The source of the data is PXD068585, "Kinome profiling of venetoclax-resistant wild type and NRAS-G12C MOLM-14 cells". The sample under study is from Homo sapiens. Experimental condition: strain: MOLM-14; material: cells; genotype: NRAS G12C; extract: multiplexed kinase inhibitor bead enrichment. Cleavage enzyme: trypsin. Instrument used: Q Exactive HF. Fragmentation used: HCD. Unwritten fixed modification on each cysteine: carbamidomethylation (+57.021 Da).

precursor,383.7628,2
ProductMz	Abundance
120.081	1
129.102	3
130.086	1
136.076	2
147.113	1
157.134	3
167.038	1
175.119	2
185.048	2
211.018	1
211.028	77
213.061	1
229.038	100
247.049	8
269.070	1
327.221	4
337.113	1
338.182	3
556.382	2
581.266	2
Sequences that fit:
#1 LPAIKPK, probability 75%
#2 anything else, probability 25%
Measured neutral mass: 765.511 Da
Labelled peaks: 147.113 -> y1 +K, 556.382 -> y5, 327.221 -> y6^2+ +P, 129.102 -> y1-H2O, 130.086 -> y1-NH3